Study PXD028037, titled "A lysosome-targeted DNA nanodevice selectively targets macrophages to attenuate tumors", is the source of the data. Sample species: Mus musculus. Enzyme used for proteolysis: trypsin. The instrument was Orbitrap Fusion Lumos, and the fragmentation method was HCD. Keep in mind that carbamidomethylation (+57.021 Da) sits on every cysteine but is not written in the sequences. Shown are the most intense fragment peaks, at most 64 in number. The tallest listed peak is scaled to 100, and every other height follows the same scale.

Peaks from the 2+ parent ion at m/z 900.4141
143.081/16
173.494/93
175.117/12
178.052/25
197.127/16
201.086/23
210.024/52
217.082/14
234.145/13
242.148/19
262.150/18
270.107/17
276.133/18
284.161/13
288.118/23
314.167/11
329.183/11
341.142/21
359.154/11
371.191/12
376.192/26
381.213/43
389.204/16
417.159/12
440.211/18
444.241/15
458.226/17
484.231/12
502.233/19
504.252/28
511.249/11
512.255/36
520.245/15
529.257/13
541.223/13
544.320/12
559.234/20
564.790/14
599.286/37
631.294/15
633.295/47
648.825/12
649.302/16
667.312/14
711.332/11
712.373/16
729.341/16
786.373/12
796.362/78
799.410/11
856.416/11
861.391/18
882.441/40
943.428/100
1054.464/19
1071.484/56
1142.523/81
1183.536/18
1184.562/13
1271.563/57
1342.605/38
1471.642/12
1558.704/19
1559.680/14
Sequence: AAVSEAEAQFYEQNSR - 99%
Modified residues: none | Molecular formula: C76H114N22O29 | Calculated mass: 1798.8122 Da | Mass error: +0.8 ppm | Matched intensity: 53% | Cleavages seen: 14 of 15 | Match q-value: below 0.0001 | From protein: Alpha-N-acetylglucosaminidase (Naglu, O88325) | Order taken from the database: none
Fragment assignments:
143.081/16 b2
173.494/93 ?
175.117/12 y1
178.052/25 ?
197.127/16 ?
201.086/23 internal-EA
210.024/52 ?
217.082/14 internal-SE
234.145/13 ?
242.148/19 b3
262.150/18 y2
270.107/17 internal-SEA-H2O
276.133/18 internal-QF
284.161/13 ?
288.118/23 internal-SEA
314.167/11 ?
329.183/11 b4
341.142/21 ?
359.154/11 ?
371.191/12 ?
376.192/26 y3
381.213/43 ?
389.204/16 ?
417.159/12 internal-SEAE
440.211/18 b5-H2O
444.241/15 ?
458.226/17 b5
484.231/12 ?
502.233/19 ?
504.252/28 y4
511.249/11 b6-H2O
512.255/36 ?
520.245/15 ?
529.257/13 b6
541.223/13 ?
544.320/12 ?
559.234/20 ?
564.790/14 ?
599.286/37 ?
631.294/15 ?
633.295/47 y5
648.825/12 ?
649.302/16 ?
667.312/14 ?
711.332/11 b8-H2O
712.373/16 ?
729.341/16 b8
786.373/12 ?
796.362/78 y6
799.410/11 ?
856.416/11 ?
861.391/18 ?
882.441/40 ?
943.428/100 y7
1054.464/19 y8-NH3
1071.484/56 y8
1142.523/81 y9
1183.536/18 ?
1184.562/13 ?
1271.563/57 y10
1342.605/38 y11
1471.642/12 y12
1558.704/19 y13
1559.680/14 ?